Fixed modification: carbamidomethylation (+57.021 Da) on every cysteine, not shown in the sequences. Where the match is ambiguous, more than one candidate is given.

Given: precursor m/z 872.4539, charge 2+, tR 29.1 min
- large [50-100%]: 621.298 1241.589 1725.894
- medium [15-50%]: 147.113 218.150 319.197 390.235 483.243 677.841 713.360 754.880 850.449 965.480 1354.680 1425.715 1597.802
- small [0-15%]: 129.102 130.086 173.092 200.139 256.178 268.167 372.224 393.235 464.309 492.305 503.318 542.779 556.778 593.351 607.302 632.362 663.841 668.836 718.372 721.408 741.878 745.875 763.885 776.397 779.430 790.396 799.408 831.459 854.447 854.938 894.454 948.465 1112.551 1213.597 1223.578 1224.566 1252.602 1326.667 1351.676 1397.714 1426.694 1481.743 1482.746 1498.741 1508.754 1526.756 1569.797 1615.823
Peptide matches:
  RVHVTQEDFELATAK (prob. 99%)
Error: -1.1 ppm
Intensity explained: 83%
Bond coverage: 13 of 14
Protein match: 26S proteasome regulatory subunit 8 homolog (SMACR_04125, A0A8S8ZHT0)
Residues: 358-372
Neutral mass: 1742.893 Da
Order taken from the database: R1-V2
Peaks accounted for: y1-H2O at 129.102 | y1-NH3 at 130.086 | y1 at 147.113 | AT internal at 173.092 | y2-H2O at 200.139 | y2 at 218.150 | b2 at 256.178 | y3 at 319.197 | y4-H2O at 372.224 | y4 at 390.235 | b3 at 393.235 | a4 at 464.309 | b8++ at 483.243 | b4 at 492.305 | y5 at 503.318 | b9++ at 556.778 | b5 at 593.351 | b10++ at 621.298 | y6 at 632.362 | b11-H2O++ at 668.836 | b11++ at 677.841 | b12++ at 713.360 | b6 at 721.408 | b13-H2O++ at 754.880 | b13++ at 763.885 | y7 at 779.430 | b14-H2O++ at 790.396 | b14++ at 799.408 | b7 at 850.449 | y8 at 894.454 | b8 at 965.480 | b9 at 1112.551 | a10 at 1213.597 | b10-H2O at 1223.578 | b10-NH3 at 1224.566 | b10 at 1241.589 | y11 at 1252.602 | y12 at 1351.676 | b11 at 1354.680 | a12 at 1397.714 | b12 at 1425.715 | b13-H2O at 1508.754 | b13 at 1526.756 | y14-H2O at 1569.797 | b14 at 1597.802

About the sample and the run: Taxon: Sordaria macrospora. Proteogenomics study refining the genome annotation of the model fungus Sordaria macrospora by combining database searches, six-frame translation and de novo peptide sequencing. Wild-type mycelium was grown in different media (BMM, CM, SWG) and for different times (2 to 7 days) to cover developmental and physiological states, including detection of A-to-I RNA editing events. The sample: strain: R19027 (wild type); genotype: wild type; genome: PRJNA391581; material: mycelium; time: 7 days; medium: BMM liquid medium; method: trypsin digestion, pH 8. Digestion protease: trypsin.